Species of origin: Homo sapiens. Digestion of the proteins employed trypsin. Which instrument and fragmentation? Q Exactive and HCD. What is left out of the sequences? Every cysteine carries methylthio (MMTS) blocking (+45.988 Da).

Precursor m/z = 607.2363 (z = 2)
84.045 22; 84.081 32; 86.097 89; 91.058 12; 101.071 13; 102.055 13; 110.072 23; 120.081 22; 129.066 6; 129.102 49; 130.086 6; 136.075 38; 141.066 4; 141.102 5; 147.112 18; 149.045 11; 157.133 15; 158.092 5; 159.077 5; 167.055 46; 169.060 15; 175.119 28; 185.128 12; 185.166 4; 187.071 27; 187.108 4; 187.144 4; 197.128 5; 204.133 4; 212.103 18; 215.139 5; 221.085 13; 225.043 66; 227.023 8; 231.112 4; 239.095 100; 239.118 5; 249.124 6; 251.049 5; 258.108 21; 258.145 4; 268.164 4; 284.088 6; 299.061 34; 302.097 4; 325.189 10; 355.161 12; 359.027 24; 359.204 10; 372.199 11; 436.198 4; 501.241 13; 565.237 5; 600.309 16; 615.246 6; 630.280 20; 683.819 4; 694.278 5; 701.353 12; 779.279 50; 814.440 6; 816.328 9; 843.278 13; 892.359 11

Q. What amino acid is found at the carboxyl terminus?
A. Arginine, i.e. R.

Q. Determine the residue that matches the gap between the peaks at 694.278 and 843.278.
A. gap=149.000; residue=cysteine (C) with methylthio (MMTS) blocking; residue mass=148.997

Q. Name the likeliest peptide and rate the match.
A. EGALCEENM(ox)R
Confidence in the match: 0.99

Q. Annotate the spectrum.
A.
  175.119 y1 +R
  436.198 y3 +NM(ox)
  565.237 y4 +E
  694.278 y5 +E
  843.278 y6 +C
  187.071 b2 +EG
  258.108 b3 +A
  158.092 y1-NH3
  372.199 y3-CH4SO
  501.241 y4-CH4SO
  630.280 y5-CH4SO
  779.279 y6-CH4SO
  892.359 y7-CH4SO
  169.060 b2-H2O
  102.055 a1
  159.077 a2
  84.045 E-H2O immonium
  86.097 L/I immonium

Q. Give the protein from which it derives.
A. Elongation factor 2 (EEF2, P13639), residues 689 to 698.

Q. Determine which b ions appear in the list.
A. b2 and b3.

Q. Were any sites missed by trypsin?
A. Missed sites: 0.